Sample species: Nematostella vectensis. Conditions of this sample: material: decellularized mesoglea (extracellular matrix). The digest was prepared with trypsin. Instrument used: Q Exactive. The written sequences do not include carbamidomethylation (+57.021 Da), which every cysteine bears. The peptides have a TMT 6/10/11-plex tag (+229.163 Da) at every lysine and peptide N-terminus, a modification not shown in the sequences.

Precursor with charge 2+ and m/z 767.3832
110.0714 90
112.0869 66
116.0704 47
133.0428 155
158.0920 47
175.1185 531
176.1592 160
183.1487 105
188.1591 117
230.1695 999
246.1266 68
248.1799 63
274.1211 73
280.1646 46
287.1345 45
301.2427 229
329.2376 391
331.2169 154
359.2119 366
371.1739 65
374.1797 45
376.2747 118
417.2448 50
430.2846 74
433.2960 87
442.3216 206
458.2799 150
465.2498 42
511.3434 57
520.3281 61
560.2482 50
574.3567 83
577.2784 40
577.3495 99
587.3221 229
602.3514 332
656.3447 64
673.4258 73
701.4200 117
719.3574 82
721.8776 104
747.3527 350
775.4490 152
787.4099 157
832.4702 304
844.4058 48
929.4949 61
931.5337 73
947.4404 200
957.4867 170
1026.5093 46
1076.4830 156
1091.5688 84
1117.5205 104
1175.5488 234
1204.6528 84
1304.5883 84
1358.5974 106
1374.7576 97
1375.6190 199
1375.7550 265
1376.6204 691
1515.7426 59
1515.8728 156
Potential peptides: {"EVECPICLER": 0.99}
Modified residues: only the fixed ones | Intensity explained: 46% | Neutral mass: 1532.752 Da | Stretches of unproven order: L8-E9
Interpreted peaks: 230.1695 [tag ion], 175.1185 [y1], 359.2119 [b1], 747.3527 [b4], 1175.5488 [y9], 587.3221 [b3], 947.4404 [y7], 957.4867 [b6], 787.4099 [y6], 1076.4830 [y8], 133.0428 [immonium C(cam)], 331.2169 [a1], 458.2799 [b2], 1117.5205 [b7], 719.3574 [a4], 430.2846 [a2], 112.0869 [immonium R-NH3], 371.1739 [internal CPI], 929.4949 [a6], 417.2448 [y3], 560.2482 [y4-NH3], 844.4058 [b5], 158.0920 [y1-NH3], 287.1345 [y2-NH3], 577.2784 [y4]